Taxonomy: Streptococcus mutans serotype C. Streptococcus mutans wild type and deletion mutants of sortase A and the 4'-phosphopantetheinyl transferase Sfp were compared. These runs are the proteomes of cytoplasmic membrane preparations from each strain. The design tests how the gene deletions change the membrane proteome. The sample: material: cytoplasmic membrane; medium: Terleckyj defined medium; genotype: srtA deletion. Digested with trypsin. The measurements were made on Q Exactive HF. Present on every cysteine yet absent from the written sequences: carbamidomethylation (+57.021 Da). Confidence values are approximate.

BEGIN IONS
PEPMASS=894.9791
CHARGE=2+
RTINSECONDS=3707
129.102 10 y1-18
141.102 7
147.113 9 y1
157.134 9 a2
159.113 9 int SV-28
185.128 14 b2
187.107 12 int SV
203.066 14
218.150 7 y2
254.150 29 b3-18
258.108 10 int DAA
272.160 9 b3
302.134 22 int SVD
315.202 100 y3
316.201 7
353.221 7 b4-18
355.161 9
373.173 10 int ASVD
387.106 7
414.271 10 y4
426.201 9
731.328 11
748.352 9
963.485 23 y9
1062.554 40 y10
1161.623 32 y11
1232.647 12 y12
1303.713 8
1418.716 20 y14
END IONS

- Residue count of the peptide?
  It has 18 residues.

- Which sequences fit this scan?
  1) LASVDAAVVNNSYAVPAK - 99%

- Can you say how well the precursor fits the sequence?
  The calculated value is m/z 894.9782, and the resulting error is +1.1 ppm.

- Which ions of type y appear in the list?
  y1, y2, y3, y4, y9, y10, y11, y12 and y14.